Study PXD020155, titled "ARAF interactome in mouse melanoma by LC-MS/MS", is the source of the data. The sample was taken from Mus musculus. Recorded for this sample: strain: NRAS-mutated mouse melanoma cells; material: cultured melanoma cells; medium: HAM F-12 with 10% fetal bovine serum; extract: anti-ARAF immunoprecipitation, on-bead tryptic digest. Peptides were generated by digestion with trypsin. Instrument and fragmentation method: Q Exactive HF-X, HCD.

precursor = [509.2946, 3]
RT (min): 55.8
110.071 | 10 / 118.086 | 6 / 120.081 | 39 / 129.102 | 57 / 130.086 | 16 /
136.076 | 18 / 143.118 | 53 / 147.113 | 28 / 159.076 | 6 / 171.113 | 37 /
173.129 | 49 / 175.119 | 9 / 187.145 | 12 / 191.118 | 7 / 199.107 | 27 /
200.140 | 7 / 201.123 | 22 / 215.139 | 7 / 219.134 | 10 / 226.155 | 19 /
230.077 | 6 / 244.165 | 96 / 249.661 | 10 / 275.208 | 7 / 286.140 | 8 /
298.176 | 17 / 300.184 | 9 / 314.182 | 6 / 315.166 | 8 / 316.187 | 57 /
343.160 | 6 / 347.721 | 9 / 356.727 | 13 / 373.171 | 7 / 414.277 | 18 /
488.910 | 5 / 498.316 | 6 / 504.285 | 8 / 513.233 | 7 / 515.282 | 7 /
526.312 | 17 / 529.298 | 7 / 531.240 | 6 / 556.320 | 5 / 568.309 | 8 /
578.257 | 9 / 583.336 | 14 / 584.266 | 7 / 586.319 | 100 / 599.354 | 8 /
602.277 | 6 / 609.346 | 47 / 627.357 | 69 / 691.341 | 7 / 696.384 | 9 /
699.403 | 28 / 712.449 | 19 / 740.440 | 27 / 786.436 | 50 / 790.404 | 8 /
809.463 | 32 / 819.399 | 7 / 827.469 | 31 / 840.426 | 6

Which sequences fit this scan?
AGGRALTISIGDGLPK
Confidence: near certain, 99%

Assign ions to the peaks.
mz,ion
147.113,y1
244.165,y2
529.298,y5
586.319,y6
699.403,y7
786.436,y8
526.312,b6
627.357,b7
314.182,b7++
740.440,b8
827.469,b9
129.102,y1-H2O
130.086,y1-NH3
226.155,y2-H2O
568.309,y6-H2O
609.346,b7-H2O
809.463,b9-H2O
498.316,a6
712.449,a8
143.118,internal IG-CO
171.113,internal IG
173.129,internal IS-CO
187.145,internal LT-CO
201.123,internal IS
215.139,internal LT
230.077,internal GDG
286.140,internal IGD
343.160,internal IGDG
373.171,internal SIGD

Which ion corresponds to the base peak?
m/z 586.319: y6, the last 6 residues (GDGLPK), charge 1+.